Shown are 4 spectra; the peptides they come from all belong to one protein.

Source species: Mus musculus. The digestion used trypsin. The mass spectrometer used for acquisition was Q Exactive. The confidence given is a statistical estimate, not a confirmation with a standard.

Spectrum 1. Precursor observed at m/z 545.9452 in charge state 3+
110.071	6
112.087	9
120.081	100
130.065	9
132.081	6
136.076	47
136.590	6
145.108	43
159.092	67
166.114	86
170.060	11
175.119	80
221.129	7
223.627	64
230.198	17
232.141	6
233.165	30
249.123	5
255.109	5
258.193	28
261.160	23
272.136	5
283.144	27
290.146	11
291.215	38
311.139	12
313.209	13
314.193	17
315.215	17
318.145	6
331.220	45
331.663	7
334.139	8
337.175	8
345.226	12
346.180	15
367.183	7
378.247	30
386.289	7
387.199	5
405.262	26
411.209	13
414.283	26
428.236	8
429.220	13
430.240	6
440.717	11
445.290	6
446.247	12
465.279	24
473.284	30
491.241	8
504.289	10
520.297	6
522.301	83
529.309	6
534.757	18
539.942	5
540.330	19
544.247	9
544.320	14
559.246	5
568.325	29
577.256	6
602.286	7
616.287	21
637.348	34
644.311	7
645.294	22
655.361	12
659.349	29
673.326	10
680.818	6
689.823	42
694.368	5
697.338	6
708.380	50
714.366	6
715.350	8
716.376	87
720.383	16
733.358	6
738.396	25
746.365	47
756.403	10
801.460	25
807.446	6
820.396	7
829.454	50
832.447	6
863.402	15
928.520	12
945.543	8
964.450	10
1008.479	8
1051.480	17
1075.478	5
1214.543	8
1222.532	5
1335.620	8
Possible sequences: {"[iTRAQ4plex]-LFYSTFATDDRR": "99%"}
Assignments:
175.119 → y1 +R
331.220 → y2 +R
166.114 → y2(2+)
446.247 → y3 +D
223.627 → y3(2+)
331.663 → y5(2+) +TD
733.358 → y6 +A
367.183 → y6(2+)
440.717 → y7(2+) +F
491.241 → y8(2+) +T
534.757 → y9(2+) +S
616.287 → y10(2+) +Y
689.823 → y11(2+) +F
258.193 → b1 +[iTRAQ4plex]-L
405.262 → b2 +F
568.325 → b3 +Y
655.361 → b4 +S
756.403 → b5 +T
313.209 → y2-H2O
314.193 → y2-NH3
428.236 → y3-H2O
429.220 → y3-NH3
544.247 → y4-NH3
272.136 → y4-H2O(2+)
644.311 → y5-H2O
645.294 → y5-NH3
715.350 → y6-H2O
863.402 → y7-NH3
964.450 → y8-NH3
1051.480 → y9-NH3
1214.543 → y10-NH3
680.818 → y11-H2O(2+)
637.348 → b4-H2O
738.396 → b5-H2O
230.198 → a1
540.330 → a3
539.942 → precursor-H2O(3+)
221.129 → int. TF-CO
249.123 → int. TF
283.144 → int. FY-CO
311.139 → int. FY
112.087 → immonium R-NH3
120.081 → immonium F
136.076 → immonium Y
145.108 → cleaved tag

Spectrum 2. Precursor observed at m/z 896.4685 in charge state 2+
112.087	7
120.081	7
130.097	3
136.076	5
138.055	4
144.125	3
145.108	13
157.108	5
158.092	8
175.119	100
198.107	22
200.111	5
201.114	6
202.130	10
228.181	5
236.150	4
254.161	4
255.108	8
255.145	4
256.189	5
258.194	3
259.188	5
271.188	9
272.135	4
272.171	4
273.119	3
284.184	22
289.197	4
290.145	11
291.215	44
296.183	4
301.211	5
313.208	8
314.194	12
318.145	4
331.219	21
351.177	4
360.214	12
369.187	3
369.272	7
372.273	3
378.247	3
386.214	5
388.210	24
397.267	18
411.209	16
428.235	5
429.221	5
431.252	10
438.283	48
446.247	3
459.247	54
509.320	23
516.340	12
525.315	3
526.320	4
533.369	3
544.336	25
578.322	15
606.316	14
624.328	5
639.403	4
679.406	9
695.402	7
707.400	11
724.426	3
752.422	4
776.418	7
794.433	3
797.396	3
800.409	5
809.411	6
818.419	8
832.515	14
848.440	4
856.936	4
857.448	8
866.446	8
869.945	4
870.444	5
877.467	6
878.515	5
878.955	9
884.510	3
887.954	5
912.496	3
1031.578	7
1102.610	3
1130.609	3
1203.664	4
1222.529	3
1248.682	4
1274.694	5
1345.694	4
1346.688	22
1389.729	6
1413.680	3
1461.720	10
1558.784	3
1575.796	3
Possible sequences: {"[iTRAQ4plex]-RLFYSTFATDDRR": "99%"}
Assignments:
175.119 → y1 +R
331.219 → y2 +R
446.247 → y3 +D
301.211 → b1 +[iTRAQ4plex]-R
724.426 → b4 +LFY
1130.609 → b8
1346.688 → b10 +TD
1461.720 → b11 +D
809.411 → b12(2+) +R
157.108 → y1-H2O
158.092 → y1-NH3
313.208 → y2-H2O
314.194 → y2-NH3
428.235 → y3-H2O
429.221 → y3-NH3
397.267 → b2-NH3
544.336 → b3-NH3
707.400 → b4-NH3
794.433 → b5-NH3
800.409 → b12-H2O(2+)
533.369 → a3
1102.610 → a8
887.954 → precursor-NH3(2+)
112.087 → immonium R-NH3
120.081 → immonium F
136.076 → immonium Y
145.108 → cleaved tag

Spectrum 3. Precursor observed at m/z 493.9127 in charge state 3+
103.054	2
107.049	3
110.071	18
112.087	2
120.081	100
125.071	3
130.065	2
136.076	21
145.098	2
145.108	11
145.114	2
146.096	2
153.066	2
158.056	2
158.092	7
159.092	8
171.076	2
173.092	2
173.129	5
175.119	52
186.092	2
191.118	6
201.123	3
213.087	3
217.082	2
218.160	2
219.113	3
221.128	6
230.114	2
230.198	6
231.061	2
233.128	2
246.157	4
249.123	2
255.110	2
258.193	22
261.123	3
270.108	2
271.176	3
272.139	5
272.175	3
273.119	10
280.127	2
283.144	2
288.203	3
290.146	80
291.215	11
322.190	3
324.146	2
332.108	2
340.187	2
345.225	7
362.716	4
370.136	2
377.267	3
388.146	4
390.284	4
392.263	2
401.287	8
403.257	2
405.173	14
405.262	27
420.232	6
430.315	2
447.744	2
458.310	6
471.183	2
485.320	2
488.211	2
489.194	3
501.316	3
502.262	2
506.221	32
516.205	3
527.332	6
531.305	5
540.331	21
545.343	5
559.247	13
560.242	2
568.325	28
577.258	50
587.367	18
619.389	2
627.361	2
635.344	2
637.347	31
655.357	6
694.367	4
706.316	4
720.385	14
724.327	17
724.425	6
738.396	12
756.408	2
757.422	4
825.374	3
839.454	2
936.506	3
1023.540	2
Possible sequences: {"[iTRAQ4plex]-LFYSTFATDDR": "99%"}
Assignments:
175.119 → y1 +R
290.146 → y2 +D
405.173 → y3 +D
506.221 → y4 +T
577.258 → y5 +A
724.327 → y6 +F
825.374 → y7 +T
258.193 → b1 +[iTRAQ4plex]-L
405.262 → b2 +F
568.325 → b3 +Y
655.357 → b4 +S
756.408 → b5 +T
158.092 → y1-NH3
272.139 → y2-H2O
273.119 → y2-NH3
388.146 → y3-NH3
488.211 → y4-H2O
489.194 → y4-NH3
559.247 → y5-H2O
280.127 → y5-H2O(2+)
706.316 → y6-H2O
637.347 → b4-H2O
738.396 → b5-H2O
230.198 → a1
377.267 → a2
540.331 → a3
627.361 → a4
145.098 → int. AT-CO
173.092 → int. AT
191.118 → int. FA-CO
217.082 → int. TD
219.113 → int. FA
221.128 → int. TF-CO
231.061 → int. DD
249.123 → int. TF
332.108 → int. TDD
112.087 → immonium R-NH3
120.081 → immonium F
136.076 → immonium Y
145.108 → cleaved tag

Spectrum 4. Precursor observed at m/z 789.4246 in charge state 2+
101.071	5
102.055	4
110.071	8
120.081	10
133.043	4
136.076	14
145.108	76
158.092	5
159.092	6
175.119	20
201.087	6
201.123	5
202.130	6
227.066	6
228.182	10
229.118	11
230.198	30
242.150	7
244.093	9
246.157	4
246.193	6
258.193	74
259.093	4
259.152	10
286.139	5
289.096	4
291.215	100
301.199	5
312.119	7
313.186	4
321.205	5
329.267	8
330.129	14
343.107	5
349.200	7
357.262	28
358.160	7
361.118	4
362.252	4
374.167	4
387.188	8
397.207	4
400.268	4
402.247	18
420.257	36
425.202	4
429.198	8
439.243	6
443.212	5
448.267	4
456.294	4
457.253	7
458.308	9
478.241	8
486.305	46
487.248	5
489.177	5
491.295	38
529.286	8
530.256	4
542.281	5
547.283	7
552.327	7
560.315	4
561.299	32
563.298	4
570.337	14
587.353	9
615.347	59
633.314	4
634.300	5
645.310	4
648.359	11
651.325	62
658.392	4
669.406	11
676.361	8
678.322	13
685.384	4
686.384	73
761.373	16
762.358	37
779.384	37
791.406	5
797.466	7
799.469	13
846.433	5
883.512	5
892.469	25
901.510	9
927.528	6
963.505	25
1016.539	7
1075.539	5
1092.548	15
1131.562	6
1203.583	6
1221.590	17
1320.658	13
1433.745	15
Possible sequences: {"[iTRAQ4plex]-LVEEAIQC[Carbamidomethyl]AEK[iTRAQ4plex]": "99%"}
Assignments:
291.215 → y1 +K[iTRAQ4plex]
420.257 → y2 +E
491.295 → y3 +A
651.325 → y4 +C[Carbamidomethyl]
779.384 → y5 +Q
892.469 → y6 +I
963.505 → y7 +A
1092.548 → y8 +E
1221.590 → y9 +E
1320.658 → y10 +V
258.193 → b1 +[iTRAQ4plex]-L
357.262 → b2 +V
486.305 → b3 +E
615.347 → b4 +E
686.384 → b5 +A
799.469 → b6 +I
927.528 → b7 +Q
402.247 → y2-H2O
633.314 → y4-H2O
634.300 → y4-NH3
761.373 → y5-H2O
762.358 → y5-NH3
1203.583 → y9-H2O
230.198 → a1
329.267 → a2
458.308 → a3
587.353 → a4
658.392 → a5
201.087 → int. EA
201.123 → int. VE-CO
229.118 → int. VE
242.150 → int. IQ
259.093 → int. EE
289.096 → int. QC[Carbamidomethyl]
312.119 → int. EEA-H2O
313.186 → int. AIQ
330.129 → int. EEA
343.107 → int. C[Carbamidomethyl]AE-H2O
358.160 → int. VEE
361.118 → int. C[Carbamidomethyl]AE
429.198 → int. VEEA
443.212 → int. EEAI
489.177 → int. QC[Carbamidomethyl]AE
101.071 → immonium Q
102.055 → immonium E
133.043 → immonium C(cam)
145.108 → cleaved tag

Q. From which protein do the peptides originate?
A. Enoyl-CoA hydratase, mitochondrial (Echs1, Q8BH95).

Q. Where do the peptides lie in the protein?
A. LVEEAIQCAEK (218-228), RLFYSTFATDDRR (261-273), LFYSTFATDDR (262-272), LFYSTFATDDRR (262-273).

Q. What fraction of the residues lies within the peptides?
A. 24 of 290 residues covered (8%).